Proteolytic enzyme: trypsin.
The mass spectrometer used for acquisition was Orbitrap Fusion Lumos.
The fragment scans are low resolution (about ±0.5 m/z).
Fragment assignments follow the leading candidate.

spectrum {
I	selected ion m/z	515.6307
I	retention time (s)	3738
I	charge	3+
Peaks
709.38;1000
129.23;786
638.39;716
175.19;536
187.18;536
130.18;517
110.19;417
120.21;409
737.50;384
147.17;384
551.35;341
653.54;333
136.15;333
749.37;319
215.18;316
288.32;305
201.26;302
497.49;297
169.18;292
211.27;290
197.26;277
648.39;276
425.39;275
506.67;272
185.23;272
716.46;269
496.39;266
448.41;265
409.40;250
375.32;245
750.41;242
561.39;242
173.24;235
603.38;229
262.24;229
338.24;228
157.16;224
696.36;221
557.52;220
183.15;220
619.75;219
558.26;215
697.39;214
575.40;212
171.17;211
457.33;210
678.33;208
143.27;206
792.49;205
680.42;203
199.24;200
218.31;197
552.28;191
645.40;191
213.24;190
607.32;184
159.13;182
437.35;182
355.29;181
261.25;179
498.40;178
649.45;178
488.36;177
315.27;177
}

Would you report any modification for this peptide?
None to report.

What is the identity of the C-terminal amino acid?
It is arginine (R).

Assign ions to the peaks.
175.19 y1
338.24 y2
437.35 y3
551.35 y4
638.39 y5
709.38 y6
716.46 y13^2
737.50 b7
157.16 y1-H2O
136.15 Imm-Y

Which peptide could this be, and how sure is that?
LKPVLDAVASNVYR, probability 0.99

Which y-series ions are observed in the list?
y1, y2, y3, y4, y5, y6 and y13.

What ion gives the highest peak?
m/z 709.38 is due to y6, that is, the last 6 residues (ASNVYR), charge 1+.

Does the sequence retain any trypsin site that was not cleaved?
Missed cleavages: none.